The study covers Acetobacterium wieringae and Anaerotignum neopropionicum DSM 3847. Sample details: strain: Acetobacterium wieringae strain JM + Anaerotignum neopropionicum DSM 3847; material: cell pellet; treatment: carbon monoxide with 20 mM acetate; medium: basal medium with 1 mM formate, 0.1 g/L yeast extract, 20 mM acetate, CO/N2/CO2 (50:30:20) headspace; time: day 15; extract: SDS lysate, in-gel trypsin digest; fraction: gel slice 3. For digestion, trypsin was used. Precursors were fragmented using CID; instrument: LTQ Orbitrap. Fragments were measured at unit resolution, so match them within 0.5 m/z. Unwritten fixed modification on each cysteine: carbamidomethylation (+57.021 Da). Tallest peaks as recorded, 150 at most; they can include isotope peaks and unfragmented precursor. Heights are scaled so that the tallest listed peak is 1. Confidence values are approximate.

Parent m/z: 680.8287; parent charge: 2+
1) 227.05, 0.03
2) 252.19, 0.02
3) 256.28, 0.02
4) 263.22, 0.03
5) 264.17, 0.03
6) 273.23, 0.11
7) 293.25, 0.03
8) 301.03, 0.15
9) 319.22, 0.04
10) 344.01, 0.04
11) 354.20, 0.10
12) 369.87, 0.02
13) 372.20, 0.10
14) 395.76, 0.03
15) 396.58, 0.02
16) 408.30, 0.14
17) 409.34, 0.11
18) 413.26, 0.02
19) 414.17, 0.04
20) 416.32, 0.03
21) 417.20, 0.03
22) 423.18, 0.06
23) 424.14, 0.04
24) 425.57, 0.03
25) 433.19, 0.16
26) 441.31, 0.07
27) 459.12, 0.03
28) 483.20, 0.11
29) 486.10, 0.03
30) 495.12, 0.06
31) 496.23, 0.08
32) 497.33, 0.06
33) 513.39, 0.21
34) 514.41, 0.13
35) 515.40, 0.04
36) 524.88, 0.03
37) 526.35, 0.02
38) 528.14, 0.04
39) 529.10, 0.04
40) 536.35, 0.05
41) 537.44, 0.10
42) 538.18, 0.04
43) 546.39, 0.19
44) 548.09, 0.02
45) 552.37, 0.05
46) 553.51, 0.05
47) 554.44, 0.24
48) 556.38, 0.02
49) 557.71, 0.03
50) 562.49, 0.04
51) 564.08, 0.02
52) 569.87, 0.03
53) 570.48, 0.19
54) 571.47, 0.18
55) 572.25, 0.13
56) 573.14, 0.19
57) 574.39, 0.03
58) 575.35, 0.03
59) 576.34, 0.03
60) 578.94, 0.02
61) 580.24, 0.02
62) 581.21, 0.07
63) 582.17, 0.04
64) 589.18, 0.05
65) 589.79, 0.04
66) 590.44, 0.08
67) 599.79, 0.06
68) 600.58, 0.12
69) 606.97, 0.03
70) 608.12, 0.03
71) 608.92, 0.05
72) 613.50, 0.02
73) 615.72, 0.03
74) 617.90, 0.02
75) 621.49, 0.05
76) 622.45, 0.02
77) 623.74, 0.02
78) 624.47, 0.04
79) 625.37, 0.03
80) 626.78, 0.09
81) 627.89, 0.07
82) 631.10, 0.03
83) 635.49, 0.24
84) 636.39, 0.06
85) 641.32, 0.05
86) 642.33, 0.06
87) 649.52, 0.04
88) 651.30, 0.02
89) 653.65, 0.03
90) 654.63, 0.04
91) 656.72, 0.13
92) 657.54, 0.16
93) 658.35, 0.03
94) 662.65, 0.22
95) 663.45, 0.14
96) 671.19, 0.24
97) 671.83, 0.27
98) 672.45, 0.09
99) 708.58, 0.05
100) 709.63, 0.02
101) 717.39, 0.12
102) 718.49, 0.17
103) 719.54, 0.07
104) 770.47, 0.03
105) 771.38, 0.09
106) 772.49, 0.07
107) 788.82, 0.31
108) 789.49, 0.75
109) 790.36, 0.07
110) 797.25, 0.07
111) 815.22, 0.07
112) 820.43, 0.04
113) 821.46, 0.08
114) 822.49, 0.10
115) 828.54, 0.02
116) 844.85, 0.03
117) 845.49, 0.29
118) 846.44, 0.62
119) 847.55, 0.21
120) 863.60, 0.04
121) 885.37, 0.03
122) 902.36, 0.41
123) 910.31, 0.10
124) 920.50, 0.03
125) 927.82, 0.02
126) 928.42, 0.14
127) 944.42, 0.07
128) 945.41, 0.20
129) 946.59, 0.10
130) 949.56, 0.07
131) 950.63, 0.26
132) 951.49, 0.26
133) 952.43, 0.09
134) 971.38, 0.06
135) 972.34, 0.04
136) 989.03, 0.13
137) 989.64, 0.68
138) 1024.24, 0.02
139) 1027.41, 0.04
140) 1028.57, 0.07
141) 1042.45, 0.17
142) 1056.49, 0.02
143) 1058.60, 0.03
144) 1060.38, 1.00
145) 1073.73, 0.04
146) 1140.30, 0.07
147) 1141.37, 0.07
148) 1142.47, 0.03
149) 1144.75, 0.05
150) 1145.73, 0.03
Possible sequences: {"SGGVASIDQLNHY": "99%"}
Modifications: none; Chemical formula: C58H89N17O21; Calculated mass: 1359.6419 Da; Error: +0.7 ppm; Matched intensity: 33%; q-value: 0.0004; Precursor neutral mass: 1359.643 Da; Specificity: one end was not made by the enzyme; Stretches of unproven order: S1-V4, D8-Q9, H12-Y13
Peak identities:
y2+	319.22
y3+	433.19
y4+	546.39
y6+	789.49
y7+	902.36
y8+	989.64
y9+	1060.38
b4+	301.03
b5+	372.20
b10+	928.42
b11+	1042.45
y6-H2O+	771.38
b5-H2O+	354.20
b6-H2O+	441.31
b7-H2O+	554.44
a4+	273.23
parent-H2O++	671.83
y6+ isotope	790.36